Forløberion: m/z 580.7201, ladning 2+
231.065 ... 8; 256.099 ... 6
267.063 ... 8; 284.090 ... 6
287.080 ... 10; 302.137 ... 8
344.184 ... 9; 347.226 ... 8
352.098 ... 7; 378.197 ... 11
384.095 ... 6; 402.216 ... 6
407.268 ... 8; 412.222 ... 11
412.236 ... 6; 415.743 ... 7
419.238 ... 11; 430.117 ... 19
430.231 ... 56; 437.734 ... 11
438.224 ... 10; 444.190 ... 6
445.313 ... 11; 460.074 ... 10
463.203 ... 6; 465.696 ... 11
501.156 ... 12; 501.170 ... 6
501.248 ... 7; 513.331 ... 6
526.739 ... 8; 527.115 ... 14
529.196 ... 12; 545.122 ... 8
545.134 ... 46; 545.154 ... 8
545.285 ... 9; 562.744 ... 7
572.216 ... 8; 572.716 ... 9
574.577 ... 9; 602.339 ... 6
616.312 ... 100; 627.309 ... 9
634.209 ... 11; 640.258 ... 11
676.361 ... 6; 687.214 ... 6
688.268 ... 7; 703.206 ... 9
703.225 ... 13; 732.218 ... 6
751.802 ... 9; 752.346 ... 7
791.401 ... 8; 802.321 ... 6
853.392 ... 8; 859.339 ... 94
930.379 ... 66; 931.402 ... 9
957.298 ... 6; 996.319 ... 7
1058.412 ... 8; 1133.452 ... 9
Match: DDAY[Phospho]WPEGK
Confidence in the match: high
Mods: phosphorylation on Y4
Calculated mass: 1159.4223 Da
Explained intensity: 55%
Neutral mass: 1159.426 Da
Order taken from the database: P6-E7, G8-K9
Assigned peaks: y4 (430.231), y5 (616.312), y6 (859.339), y7 (930.379), y7++ (465.696), b2 (231.065), b4 (545.134), b7 (957.298), y4-H2O (412.222), b3-H2O (284.090), b4-H2O (527.115), b8-H2O (996.319), precursor-NH3++ (572.216), internal Y[Phospho]W (430.117), internal AY[Phospho]W (501.156), precursor-NH3++ M+1 (572.716)

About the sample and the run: The specimen is from Homo sapiens. Enzymatic digestion was performed using trypsin.